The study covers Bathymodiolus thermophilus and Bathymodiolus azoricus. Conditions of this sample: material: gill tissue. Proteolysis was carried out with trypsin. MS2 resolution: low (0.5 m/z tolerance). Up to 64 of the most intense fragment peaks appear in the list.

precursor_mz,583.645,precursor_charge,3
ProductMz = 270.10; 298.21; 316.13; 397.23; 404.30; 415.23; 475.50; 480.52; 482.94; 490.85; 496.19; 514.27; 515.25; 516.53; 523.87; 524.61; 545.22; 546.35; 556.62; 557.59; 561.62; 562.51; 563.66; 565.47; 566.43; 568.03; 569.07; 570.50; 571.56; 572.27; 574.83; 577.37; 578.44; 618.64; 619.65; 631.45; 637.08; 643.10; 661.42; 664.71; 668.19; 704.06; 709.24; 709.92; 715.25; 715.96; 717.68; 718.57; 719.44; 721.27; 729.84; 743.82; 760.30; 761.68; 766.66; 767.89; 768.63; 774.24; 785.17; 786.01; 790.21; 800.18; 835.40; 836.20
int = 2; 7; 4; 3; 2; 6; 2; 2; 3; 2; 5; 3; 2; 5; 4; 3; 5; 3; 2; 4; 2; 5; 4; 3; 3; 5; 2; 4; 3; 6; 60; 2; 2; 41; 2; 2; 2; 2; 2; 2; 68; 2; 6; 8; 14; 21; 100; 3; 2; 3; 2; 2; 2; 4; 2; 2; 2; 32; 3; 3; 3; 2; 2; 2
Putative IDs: {"DSIVVFEGELESLRR": 0.90}
Formula: C76H125N21O26
Calculated monoisotopic mass: 1747.9105 Da
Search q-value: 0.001
Precursor neutral mass: 1747.913 Da
Residues whose order the peaks leave open: D1-S2, F6-R15
Interpreted peaks: 717.68 is y12(2+), 668.19 is y11(2+), 618.64 is y10(2+), 774.24 is y13(2+), 415.23 is b4, 316.13 is b3, 397.23 is b4-H2O